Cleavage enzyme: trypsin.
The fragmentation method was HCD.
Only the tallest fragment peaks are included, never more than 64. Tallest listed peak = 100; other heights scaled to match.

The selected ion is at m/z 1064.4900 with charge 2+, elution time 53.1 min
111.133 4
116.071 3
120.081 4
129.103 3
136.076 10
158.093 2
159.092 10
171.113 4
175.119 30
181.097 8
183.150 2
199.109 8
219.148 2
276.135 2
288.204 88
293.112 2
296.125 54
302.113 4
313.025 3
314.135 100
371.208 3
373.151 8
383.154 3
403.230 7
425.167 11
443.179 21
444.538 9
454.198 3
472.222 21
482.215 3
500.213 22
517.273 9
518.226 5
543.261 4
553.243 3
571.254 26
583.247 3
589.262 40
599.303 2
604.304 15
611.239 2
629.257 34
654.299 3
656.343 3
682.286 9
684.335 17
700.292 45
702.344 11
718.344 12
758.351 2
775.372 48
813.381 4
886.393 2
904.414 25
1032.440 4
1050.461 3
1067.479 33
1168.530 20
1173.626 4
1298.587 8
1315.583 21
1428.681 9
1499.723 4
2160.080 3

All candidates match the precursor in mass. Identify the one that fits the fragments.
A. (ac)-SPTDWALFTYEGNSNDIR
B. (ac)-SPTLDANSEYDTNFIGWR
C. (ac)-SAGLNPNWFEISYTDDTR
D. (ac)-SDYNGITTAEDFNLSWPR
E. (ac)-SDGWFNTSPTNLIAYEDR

A: (ac)-SPTDWALFTYEGNSNDIR. Totals of matched b and y ions: 17 for A, 1 for B, 1 for C, 2 for D and 1 for E.

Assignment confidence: 0.99
Assigned peaks: 120.08: Imm-F; 136.08: Imm-Y; 158.09: y(1)-NH3; 159.09: Imm-W; 175.12: y(1); 199.11: a(2); 288.20: y(2); 293.11: internal YE; 296.13: internal PTD-H2O; 302.11: internal DW; 314.14: internal PTD; 371.21: internal WAL; 373.15: internal DWA; 403.23: y(3); 425.17: b(4)-H2O; 443.18: b(4); 500.21: internal PTDW; 517.27: y(4); 571.25: internal PTDWA; 604.30: y(5); 611.24: b(5)-H2O; 629.26: b(5); 682.29: b(6)-H2O; 684.34: internal PTDWAL; 700.29: b(6); 718.34: y(6); 758.35: y(7)-NH3; 775.37: y(7); 813.38: b(7); 886.39: y(8)-H2O; 904.41: y(8); 1050.46: y(9)-NH3; 1067.48: y(9); 1168.53: y(10); 1298.59: y(11)-NH3; 1315.58: y(11); 1428.68: y(12); 1499.72: y(13)